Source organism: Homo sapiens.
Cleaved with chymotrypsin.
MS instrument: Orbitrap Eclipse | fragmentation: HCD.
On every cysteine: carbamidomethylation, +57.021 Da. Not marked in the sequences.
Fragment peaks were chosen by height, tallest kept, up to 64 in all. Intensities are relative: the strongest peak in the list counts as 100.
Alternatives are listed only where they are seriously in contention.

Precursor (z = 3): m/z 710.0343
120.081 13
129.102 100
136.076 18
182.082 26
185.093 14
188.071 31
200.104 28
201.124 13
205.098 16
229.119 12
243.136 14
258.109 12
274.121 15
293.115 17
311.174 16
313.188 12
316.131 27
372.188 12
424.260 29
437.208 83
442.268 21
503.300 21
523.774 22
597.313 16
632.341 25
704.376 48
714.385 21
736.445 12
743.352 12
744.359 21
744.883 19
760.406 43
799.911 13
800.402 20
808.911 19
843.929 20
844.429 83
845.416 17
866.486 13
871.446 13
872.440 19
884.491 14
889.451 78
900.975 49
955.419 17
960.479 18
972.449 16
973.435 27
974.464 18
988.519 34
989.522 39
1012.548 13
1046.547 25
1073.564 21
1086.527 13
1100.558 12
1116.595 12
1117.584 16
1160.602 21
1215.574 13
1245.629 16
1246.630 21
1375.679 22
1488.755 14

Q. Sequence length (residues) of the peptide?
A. 18 amino acid residues.

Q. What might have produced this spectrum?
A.
* EAKIAQLEEQVEQEAREK	99%

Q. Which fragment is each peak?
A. 503.300 [y4]; 632.341 [y5]; 760.406 [y6]; 889.451 [y7]; 988.519 [y8]; 1116.595 [y9]; 1245.629 [y10]; 843.929 [y14++]; 442.268 [b4]; 1012.548 [b9]; 129.102 [y1-H2O]; 372.188 [y6-NH3++]; 871.446 [y7-H2O]; 799.911 [y13-NH3++]; 311.174 [b3-H2O]; 424.260 [b4-H2O]; 736.445 [b7-H2O]; 866.486 [b8-NH3]; 704.376 [precursor-NH3+++]; 989.522 [y8 isotope]; 1246.630 [y10 isotope]

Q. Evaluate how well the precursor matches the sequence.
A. The calculated m/z equals 710.0342; accordingly, the error equals +0.1 ppm.

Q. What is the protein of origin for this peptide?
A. Myosin-11 (MYH11, P35749), residues 1820 to 1837.